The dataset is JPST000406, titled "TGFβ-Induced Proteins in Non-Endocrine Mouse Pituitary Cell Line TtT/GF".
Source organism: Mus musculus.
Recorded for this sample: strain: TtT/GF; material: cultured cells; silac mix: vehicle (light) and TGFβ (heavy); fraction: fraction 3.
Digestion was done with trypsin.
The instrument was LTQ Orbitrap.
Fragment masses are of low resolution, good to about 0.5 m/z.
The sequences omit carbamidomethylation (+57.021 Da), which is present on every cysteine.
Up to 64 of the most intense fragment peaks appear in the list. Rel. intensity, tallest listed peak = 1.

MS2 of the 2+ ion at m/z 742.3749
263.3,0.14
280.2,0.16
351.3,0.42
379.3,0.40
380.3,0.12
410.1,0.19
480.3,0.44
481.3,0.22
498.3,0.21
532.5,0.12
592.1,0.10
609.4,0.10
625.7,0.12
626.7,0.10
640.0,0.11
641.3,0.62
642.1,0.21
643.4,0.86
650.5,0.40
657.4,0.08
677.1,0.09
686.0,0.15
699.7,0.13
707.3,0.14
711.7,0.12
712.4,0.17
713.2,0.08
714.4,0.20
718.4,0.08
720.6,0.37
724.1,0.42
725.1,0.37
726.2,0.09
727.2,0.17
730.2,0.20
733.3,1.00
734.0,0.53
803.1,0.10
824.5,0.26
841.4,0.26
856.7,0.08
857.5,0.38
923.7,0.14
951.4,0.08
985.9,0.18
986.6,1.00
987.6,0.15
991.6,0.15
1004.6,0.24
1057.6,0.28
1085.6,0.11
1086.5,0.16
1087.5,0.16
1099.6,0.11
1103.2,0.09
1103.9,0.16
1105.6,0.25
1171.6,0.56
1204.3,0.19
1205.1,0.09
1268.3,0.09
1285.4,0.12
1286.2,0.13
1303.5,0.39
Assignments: [(280.2, "y2"), (351.3, "y3"), (480.3, "y4"), (498.3, "b5"), (643.4, "y5"), (650.5, "y11^2"), (686.0, "y12^2"), (733.3, "precursor-H2O^2"), (841.4, "b8"), (857.5, "y7"), (986.6, "y8"), (987.6, "y8 iso1"), (1004.6, "b9"), (1057.6, "y9"), (1105.6, "a10"), (1171.6, "y10"), (1303.5, "b12")]
Best candidate: LAQNAEDVYEAVR(+6.02) [almost certain]
Mass error: -3.9 ppm | Matched intensity: 47% | Cleavages seen: 11 of 12 | Residues whose order the peaks leave open: D7-V8